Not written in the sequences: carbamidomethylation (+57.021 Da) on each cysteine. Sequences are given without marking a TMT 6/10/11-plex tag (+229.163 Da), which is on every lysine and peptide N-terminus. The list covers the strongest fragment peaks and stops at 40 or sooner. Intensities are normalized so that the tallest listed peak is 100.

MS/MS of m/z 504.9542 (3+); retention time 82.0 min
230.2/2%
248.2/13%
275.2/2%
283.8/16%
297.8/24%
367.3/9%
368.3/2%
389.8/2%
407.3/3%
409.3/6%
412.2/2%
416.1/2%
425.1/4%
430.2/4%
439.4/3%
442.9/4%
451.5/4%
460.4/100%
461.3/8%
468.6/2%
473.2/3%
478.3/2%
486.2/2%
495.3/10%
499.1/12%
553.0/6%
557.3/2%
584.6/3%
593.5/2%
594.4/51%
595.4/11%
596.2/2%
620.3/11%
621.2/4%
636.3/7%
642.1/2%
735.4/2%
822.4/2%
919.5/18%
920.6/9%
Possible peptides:
#1 HQVPSVQVFSR | 0.99
PTMs: only the fixed ones; Formula: C65[13C]4H110N19[15N]O18; Calculated mass: 1511.8412 Da; Cleavages seen: 7 of 10; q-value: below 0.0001; Residues whose order the peaks leave open: Q7-V8, F9-R11
Assigned peaks:
230.2/2% [?]
248.2/13% [b2(2+)]
275.2/2% [?]
283.8/16% [?]
297.8/24% [b3(2+)]
367.3/9% [b1]
368.3/2% [?]
389.8/2% [b5(2+)]
407.3/3% [?]
409.3/6% [y3]
412.2/2% [?]
416.1/2% [?]
425.1/4% [?]
430.2/4% [b6-18(2+)]
439.4/3% [b6(2+)]
442.9/4% [?]
451.5/4% [?]
460.4/100% [y8(2+)]
461.3/8% [?]
468.6/2% [?]
473.2/3% [?]
478.3/2% [b2-17]
486.2/2% [?]
495.3/10% [b2]
499.1/12% [parent-18(3+)]
553.0/6% [b8(2+)]
557.3/2% [?]
584.6/3% [?]
593.5/2% [?]
594.4/51% [b3]
595.4/11% [b3+i]
596.2/2% [?]
620.3/11% [?]
621.2/4% [?]
636.3/7% [y5]
642.1/2% [?]
735.4/2% [y6]
822.4/2% [y7]
919.5/18% [y8]
920.6/9% [y8+i]

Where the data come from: organism=Homo sapiens. enzyme=trypsin. Instrument: Orbitrap Fusion; fragmentation: CID. Fragment tolerance: 0.5 m/z.